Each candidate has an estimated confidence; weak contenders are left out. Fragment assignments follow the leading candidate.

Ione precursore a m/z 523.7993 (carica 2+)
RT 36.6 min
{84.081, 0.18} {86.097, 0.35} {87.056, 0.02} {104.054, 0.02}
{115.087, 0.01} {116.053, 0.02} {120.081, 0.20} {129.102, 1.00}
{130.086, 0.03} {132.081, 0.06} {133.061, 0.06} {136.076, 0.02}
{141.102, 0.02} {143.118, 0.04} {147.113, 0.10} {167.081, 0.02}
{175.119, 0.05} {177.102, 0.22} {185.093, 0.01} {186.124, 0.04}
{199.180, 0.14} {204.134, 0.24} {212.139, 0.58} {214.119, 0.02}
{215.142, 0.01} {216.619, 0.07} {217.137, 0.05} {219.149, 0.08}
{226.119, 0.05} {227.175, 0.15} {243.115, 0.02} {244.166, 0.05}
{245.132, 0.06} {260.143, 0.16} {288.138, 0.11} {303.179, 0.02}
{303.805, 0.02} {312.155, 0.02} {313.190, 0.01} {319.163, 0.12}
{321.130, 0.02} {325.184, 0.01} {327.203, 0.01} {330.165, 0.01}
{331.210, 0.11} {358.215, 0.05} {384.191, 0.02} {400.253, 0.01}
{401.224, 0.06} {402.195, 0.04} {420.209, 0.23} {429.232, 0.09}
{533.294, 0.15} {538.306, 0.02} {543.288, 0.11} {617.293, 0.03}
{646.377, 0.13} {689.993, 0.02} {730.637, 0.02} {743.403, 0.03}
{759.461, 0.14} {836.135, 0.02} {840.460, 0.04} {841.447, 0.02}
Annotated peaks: [(147.113, "y1"), (204.134, "y2"), (319.163, "y3"), (420.209, "y4"), (533.294, "y5"), (646.377, "y6"), (759.461, "y7"), (288.138, "b2"), (401.224, "b3"), (130.086, "y1-NH3"), (186.124, "y2-H2O"), (402.195, "y4-H2O"), (129.102, "a1"), (260.143, "a2"), (199.180, "int(IL-CO)"), (217.137, "int(MI-CO)"), (227.175, "int(IL)"), (245.132, "int(MI)"), (312.155, "int(ITD-H2O)"), (330.165, "int(ITD)"), (358.215, "int(MIL)"), (84.081, "imm. K-NH3"), (86.097, "imm. L/I"), (104.054, "imm. M")]
Best candidate: (+57.02)-VMILITDGK
Probability: 0.75
Measured neutral mass: 1045.584 Da

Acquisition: Taxonomy: Mus musculus. Sample details: strain: C57BL/6; material: knee joint cartilage; health: osteoarthritis (anterior cruciate ligament transection). The peptides come from proteins digested with trypsin. Spectra from Q Exactive HF.